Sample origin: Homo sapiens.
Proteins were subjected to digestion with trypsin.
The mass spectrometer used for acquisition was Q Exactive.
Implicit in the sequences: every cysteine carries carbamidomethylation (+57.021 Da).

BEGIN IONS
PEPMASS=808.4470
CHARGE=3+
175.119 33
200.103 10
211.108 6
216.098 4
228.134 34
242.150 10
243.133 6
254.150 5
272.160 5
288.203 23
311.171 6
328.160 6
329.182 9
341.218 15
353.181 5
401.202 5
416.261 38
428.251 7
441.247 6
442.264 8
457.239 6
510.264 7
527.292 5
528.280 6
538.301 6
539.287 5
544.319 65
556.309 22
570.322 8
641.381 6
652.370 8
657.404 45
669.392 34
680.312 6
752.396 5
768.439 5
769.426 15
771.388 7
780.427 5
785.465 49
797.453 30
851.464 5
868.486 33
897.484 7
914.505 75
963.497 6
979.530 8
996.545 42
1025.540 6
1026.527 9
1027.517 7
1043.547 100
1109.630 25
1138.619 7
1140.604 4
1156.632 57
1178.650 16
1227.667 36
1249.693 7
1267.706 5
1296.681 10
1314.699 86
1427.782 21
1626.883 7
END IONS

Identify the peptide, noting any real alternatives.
{"VQLSQIQAQISALEEQLQQIR": 0.99}

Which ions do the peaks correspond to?
y8 1043.547, y11 1314.699, y7 914.505, y4 544.319, y9 1156.632, y6 785.465, y5 657.404, b9 996.545, y3 416.261, y10 1227.667, b6 669.392, b2 228.134, b8 868.486, y1 175.119, b7 797.453, b10 1109.630, y2 288.203, b5 556.309, y12 1427.782, b11-H2O 1178.650, b3 341.218, y13-H2O²⁺ 769.426, int QL 242.150, y11-H2O 1296.681, int QA 200.103, y8-NH3 1026.527, int QLS 329.182, int LSQI 442.264, b6-NH3 652.370, b12-H2O 1249.693, y9-H2O 1138.619, y14 1626.883, b4 428.251, y7-NH3 897.484, int QIQA 441.247, y8-H2O 1025.540, int LE 243.133, b2-NH3 211.108, int QAQ 328.160, b5-H2O 538.301, int QLS-H2O 311.171, int QLSQ 457.239, b12 1267.706, int ISA 272.160, int SALE 401.202, y4-NH3 527.292, b8-NH3 851.464, int ISA-H2O 254.150, b7-NH3 780.427, b5-NH3 539.287, y6-NH3 768.439, int SQ 216.098

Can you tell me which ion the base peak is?
m/z 1043.547 is y8: the last 8 residues (EEQLQQIR), charge 1+.

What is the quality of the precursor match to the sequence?
The m/z calculates to 808.4466, so the error is +0.5 ppm.

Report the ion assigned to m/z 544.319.
m/z 544.319: y4, the last 4 residues (QQIR), charge 1+.

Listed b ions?
b2, b3, b4, b5, b6, b7, b8, b9, b10 and b12.